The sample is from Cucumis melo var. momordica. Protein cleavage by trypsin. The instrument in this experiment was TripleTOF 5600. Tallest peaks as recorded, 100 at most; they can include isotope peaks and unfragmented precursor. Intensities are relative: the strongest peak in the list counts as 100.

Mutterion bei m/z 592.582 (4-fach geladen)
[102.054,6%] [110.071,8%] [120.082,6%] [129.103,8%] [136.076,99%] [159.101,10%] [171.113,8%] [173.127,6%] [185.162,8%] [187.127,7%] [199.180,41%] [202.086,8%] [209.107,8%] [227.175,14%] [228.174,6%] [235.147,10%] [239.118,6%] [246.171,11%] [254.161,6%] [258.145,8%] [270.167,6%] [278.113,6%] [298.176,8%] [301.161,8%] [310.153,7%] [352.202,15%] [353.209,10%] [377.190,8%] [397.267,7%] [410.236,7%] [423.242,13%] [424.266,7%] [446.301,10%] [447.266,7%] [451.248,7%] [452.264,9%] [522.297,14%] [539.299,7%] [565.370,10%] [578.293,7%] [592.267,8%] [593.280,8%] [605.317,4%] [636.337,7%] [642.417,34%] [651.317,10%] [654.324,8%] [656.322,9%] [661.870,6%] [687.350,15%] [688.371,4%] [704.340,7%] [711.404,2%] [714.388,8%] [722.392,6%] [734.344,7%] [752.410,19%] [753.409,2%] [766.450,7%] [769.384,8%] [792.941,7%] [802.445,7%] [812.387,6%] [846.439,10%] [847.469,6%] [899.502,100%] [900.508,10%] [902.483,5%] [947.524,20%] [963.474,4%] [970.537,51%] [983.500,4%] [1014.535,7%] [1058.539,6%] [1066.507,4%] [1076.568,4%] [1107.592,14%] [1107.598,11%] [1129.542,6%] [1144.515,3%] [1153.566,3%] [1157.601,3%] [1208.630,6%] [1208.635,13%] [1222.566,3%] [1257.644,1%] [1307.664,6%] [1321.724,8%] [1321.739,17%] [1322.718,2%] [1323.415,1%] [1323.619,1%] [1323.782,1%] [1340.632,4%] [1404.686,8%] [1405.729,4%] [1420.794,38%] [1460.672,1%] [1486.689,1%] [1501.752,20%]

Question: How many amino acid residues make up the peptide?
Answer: Residue count: 22.

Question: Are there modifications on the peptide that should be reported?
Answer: Yes, the peptide is modified: carbamidomethylation on C16.

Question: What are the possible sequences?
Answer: ILLGSVSNYVITHAPC[Carbamidomethyl]PVTVVK
Estimated probability: 99%

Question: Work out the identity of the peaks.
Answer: imm H 110.071; y1-18 129.103; imm Y 136.076; LG internal 171.113; y3^2 173.127; a2 199.180; b2 227.175; LGS internal 258.145; NY internal 278.113; PVT internal 298.176; THA internal 310.153; y4 446.301; b6-18 565.370; y6 642.417; PC[Carbamidomethyl]PVTV internal 654.324; y20^3 714.388; b8-18 766.450; y7 802.445; y8 899.502; y8 13C 900.508; b9 947.524; y9 970.537; y19^2 1014.535; y10 1107.598; y11 1208.635; y12 1321.724; y12 13C 1322.718; y13 1420.794

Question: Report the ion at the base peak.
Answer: m/z 899.502, ion y8, the last 8 residues (PCPVTVVK), charge 1+.

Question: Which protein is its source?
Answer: Universal stress protein PHOS32-like (E5676_scaffold352G001270, A0A5A7TSD0), residues 136 to 157.

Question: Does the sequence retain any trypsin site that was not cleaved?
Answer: Missed sites: 0.

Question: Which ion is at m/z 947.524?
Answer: Peak at m/z 947.524, assigned b9: the first 9 residues (ILLGSVSNY), charge 1+.